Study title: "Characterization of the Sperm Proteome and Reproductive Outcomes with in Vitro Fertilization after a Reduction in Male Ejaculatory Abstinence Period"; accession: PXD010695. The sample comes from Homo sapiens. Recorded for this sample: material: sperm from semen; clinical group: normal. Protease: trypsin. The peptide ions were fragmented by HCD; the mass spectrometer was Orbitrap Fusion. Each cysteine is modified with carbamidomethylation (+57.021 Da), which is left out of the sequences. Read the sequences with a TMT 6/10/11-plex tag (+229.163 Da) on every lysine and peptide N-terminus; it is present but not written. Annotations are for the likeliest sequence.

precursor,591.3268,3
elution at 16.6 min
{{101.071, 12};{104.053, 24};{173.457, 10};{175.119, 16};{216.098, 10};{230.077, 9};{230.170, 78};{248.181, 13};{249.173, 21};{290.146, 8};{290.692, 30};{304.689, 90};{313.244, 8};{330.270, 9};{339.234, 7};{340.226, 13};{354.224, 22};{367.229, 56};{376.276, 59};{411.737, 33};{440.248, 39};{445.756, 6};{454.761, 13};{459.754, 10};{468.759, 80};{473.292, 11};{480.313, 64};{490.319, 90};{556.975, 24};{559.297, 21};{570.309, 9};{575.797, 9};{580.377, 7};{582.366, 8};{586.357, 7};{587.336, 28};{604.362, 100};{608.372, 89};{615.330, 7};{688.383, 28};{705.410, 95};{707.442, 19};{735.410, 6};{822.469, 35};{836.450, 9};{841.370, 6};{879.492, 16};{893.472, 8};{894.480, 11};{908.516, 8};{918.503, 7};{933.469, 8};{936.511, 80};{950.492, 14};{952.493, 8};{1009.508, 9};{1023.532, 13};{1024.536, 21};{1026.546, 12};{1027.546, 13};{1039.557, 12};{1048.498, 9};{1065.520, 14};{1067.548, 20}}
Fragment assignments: Q immonium at 101.071 | M immonium at 104.053 | TN internal at 216.098 | DGG internal at 230.077 | tag ion at 230.170 | b3++ at 304.689 | a1+ at 339.234 | b4++ at 354.224 | b1+ at 367.229 | y1+ at 376.276 | b5++ at 411.737 | b6++ at 440.248 | b7-H2O++ at 459.754 | b7++ at 468.759 | y2-NH3+ at 473.292 | b2+ at 480.313 | y2+ at 490.319 | b9-H2O++ at 575.797 | a3+ at 580.377 | y3-NH3+ at 587.336 | y3+ at 604.362 | b3+ at 608.372 | y4-NH3+ at 688.383 | y4+ at 705.410 | b4+ at 707.442 | b5+ at 822.469 | y5+ at 836.450 | b6+ at 879.492 | y6+ at 893.472 | a7+ at 908.516 | b7-H2O+ at 918.503 | y7-NH3+ at 933.469 | b7+ at 936.511 | y7+ at 950.492 | a8+ at 1039.557 | y8-NH3+ at 1048.498 | y8+ at 1065.520 | b8+ at 1067.548
Best hit: HLQVDGGMTNNK
Conf.: probable
PTMs: only the fixed ones; Molecular formula: C69[13C]8H128N20[15N]2O23S; Calculated monoisotopic mass: 1770.9452 Da; Matched intensity: 80%; Cleavages seen: 11 of 11; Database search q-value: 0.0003; Taxon: Homo sapiens; Precursor neutral mass: 1770.959 Da